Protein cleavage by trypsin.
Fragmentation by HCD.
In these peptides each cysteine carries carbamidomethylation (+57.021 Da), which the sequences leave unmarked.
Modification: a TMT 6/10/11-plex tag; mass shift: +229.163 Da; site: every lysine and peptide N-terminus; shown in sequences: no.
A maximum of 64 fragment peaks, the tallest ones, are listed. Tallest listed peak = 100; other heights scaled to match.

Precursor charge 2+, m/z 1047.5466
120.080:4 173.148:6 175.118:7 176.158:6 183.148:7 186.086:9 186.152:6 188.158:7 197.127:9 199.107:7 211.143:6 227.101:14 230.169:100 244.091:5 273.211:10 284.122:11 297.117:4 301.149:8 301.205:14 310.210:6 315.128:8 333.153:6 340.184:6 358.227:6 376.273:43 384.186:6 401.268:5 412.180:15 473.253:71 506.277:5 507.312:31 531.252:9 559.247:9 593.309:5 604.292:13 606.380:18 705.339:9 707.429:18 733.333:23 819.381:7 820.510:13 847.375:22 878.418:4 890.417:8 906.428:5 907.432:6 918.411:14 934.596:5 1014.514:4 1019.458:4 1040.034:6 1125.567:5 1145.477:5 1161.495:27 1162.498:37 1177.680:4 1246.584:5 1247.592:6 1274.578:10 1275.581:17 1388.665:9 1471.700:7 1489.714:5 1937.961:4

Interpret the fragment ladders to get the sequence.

The neutral mass calculated from the precursor m/z 1047.5466 and charge 2+ is 2093.079 Da.

y series, C-terminal end first, starting from the mass of water plus a proton (19.018):
y1 376.273: +357.255 = K(+229.16)
y2 507.312: +131.039 = M
y3 606.380: +99.068 = V
y4 707.429: +101.049 = T
y5 820.510: +113.081 = L/I
From the last y ion to the intact peptide (MH+): 1273.58 = a gap that this step does not resolve

Series: b; read from: N-terminus; start: a proton (1.007):
b1 301.205: +300.198 = A with the terminal +229.16
b2 358.227: +57.022 = G
b3 473.253: +115.026 = D
b4 604.292: +131.039 = M
b5 733.333: +129.041 = E
b6 847.375: +114.042 = N
b7 918.411: +71.036 = A
b9 1161.495: +243.084 = a gap, perhaps D + Q, or E + N, or G + W
b10 1274.578: +113.083 = L/I

These singly charged ions give only part of the sequence: AGDMENA[243.084 Da]LLTVMK. Mass does not tell L from I, so L stands for either.

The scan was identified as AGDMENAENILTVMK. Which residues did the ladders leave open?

243.084: EN, 243.086 by calculation
Peptide mass: 2093.090 Da (calculated).

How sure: secure, 99%
Peak annotations: 186.09 = NA internal, 230.17 = whole tag, 244.09 = EN internal, 273.21 = a1, 297.12 = ENA-H2O internal, 301.21 = b1, 315.13 = ENA internal, 358.23 = b2, 376.27 = y1, 473.25 = b3, 507.31 = y2, 604.29 = b4, 606.38 = y3, 705.34 = a5, 707.43 = y4, 733.33 = b5, 819.38 = a6, 820.51 = y5, 847.38 = b6, 890.42 = a7, 918.41 = b7, 1161.50 = b9, 1162.50 = b9 isotope, 1246.58 = a10, 1247.59 = a10 isotope, 1274.58 = b10